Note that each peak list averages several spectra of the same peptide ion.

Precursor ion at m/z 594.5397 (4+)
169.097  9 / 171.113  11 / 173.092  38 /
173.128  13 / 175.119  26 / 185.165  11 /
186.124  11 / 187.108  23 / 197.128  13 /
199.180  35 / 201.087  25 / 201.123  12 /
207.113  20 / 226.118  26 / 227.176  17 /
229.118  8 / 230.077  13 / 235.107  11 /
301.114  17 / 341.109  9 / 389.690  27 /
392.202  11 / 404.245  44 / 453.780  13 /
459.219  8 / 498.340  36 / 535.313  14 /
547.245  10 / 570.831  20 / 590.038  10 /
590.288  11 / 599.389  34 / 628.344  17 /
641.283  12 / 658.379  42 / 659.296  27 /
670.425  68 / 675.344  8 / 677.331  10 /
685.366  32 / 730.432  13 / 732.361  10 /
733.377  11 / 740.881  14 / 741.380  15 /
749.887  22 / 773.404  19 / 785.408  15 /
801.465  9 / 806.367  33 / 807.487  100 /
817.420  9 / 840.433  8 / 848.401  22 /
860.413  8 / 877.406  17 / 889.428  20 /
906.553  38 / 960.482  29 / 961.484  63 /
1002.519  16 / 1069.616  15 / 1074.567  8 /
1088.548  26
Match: QLSNDVNAMRSDVQAAKDDAAR
Confidence: toss-up, 60%
Interpreted peaks:
y(1) 175.119
y(5) 547.245
prec-H2O^4+ 590.038
prec-NH3^4+ 590.288
y(6) 675.344
b(15)-H2O^2+ 806.367
y(8) 817.420

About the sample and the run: Sample: Escherichia coli. The technique used to fragment the peptides was HCD.